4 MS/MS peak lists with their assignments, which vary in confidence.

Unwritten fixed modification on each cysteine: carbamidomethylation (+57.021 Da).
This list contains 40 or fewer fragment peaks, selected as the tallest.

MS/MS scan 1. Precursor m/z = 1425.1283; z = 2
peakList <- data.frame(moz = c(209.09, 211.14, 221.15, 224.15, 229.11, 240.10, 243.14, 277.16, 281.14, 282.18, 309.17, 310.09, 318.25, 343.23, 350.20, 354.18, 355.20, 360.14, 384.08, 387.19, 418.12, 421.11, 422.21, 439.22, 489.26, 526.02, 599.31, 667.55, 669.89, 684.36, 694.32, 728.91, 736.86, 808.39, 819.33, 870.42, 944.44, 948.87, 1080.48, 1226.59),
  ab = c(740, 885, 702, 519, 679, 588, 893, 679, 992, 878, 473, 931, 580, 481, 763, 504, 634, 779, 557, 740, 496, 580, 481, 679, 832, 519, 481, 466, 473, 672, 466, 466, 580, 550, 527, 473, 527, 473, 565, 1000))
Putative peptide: MDLTSFLNDDTFGSSWAEEDVDLNK
Posterior probability: 0.60
Other possibilities: something unlisted, probability 0.40
Annotated peaks: 489.26 -> y4, 808.39 -> b7, 944.44 -> y8-NH3

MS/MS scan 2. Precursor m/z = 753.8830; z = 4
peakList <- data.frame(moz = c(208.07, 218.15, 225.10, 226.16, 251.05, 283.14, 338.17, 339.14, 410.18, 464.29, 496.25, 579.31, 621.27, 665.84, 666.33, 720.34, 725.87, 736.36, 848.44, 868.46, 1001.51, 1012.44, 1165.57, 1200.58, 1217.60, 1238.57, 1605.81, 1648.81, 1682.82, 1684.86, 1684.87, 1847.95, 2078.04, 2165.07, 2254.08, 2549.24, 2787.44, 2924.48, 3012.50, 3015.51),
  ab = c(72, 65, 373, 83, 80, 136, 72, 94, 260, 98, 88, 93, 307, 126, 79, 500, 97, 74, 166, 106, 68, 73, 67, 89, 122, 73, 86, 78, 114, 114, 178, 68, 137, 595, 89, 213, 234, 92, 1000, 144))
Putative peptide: SHGGAPNVKPGQSLPKEYTEENIDFVAK
Posterior probability: 0.99
Modifications: none
Explained intensity: 73%
Annotated peaks: 218.15 -> y2, 225.10 -> b2, 339.14 -> b4, 410.18 -> b5, 464.29 -> y4, 579.31 -> y5, 621.27 -> b7, 665.84 -> b14^2, 720.34 -> b8, 736.36 -> b21^3, 848.44 -> b9, 868.46 -> y23^3, 1165.57 -> y10, 1200.58 -> b13-NH3, 1217.60 -> b13, 1682.82 -> y14, 1684.87 -> b17, 1847.95 -> b18, 2078.04 -> b20, 2165.07 -> y19, 2549.24 -> b24, 3012.50 -> precursor

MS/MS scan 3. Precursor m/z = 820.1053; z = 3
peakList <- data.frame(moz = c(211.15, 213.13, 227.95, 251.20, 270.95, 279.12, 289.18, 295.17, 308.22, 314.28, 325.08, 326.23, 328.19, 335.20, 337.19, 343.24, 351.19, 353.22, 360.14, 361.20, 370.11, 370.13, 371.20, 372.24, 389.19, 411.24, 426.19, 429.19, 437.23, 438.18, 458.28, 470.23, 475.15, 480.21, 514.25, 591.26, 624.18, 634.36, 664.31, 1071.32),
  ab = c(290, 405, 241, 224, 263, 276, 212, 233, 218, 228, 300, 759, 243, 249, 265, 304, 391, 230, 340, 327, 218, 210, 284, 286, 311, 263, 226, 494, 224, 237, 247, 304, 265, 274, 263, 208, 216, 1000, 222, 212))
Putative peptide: NIAEVVSQADIVIAACGIPQYVK
Posterior probability: 0.60
Other possibilities: something unlisted, probability 0.40
Annotated peaks: 634.36 -> y5

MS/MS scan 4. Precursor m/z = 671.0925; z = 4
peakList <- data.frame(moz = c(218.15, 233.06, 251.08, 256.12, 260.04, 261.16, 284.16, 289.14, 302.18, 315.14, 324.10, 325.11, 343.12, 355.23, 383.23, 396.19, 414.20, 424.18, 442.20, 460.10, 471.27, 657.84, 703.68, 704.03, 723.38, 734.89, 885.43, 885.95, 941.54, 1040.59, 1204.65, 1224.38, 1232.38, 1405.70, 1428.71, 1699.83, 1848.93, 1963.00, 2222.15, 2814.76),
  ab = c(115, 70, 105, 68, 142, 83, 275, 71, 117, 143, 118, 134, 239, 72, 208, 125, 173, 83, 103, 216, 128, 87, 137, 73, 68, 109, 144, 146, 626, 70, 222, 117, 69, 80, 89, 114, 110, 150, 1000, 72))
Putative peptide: EGSSVLFICKDELPFVRELEDAK
Posterior probability: 0.90
Modifications: only the fixed ones
Explained intensity: 33%
Annotated peaks: 218.15 -> y2, 343.12 -> b4-H2O, 442.20 -> b5-H2O, 703.68 -> y17^3, 723.38 -> y12^2, 1204.65 -> y20^2, 1428.71 -> y12-NH3, 1848.93 -> y15, 2222.15 -> y18

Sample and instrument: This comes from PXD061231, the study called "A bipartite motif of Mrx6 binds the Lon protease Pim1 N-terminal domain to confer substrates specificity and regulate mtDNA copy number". Species: Saccharomyces cerevisiae. Digestion enzyme: trypsin. Measurements were performed with impact II as the instrument. Processing: isotope clusters collapsed and converted to charge 1; other peaks left as measured.